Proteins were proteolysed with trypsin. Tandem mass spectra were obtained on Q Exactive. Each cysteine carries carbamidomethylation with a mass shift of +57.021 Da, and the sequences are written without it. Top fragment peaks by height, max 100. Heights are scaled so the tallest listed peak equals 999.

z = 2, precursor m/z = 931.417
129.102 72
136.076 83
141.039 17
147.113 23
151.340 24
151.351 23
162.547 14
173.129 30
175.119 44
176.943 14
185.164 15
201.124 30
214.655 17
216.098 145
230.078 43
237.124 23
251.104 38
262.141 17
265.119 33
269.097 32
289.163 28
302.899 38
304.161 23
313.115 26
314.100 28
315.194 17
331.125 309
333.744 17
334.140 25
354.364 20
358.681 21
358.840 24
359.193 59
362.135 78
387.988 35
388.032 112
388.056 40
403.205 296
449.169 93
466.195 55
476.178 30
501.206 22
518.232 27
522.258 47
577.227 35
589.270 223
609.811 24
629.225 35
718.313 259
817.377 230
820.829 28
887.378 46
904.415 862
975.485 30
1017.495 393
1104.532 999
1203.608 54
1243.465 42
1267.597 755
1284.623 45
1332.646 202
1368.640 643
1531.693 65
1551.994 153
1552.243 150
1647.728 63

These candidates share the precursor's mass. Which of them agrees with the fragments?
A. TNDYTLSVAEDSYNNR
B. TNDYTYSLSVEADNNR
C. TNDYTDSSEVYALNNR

TNDYTYSLSVEADNNR, listed as B.

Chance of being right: 99%
Peak labels: 136.076 [imm. Y] | 173.129 [internal SL-CO] | 175.119 [y1+] | 201.124 [internal SL] | 216.098 [b2+] | 230.078 [internal ND] | 237.124 [internal YT-CO] | 251.104 [internal YS] | 265.119 [internal YT] | 289.163 [y2+] | 313.115 [b3-H2O+] | 314.100 [b3-NH3+] | 331.125 [b3+] | 403.205 [y3+] | 476.178 [b4-H2O+] | 501.206 [y4-NH3+] | 518.232 [y4+] | 577.227 [b5-H2O+] | 589.270 [y5+] | 718.313 [y6+] | 817.377 [y7+] | 887.378 [y8-NH3+] | 904.415 [y8+] | 1017.495 [y9+] | 1104.532 [y10+] | 1267.597 [y11+] | 1368.640 [y12+] | 1531.693 [y13+]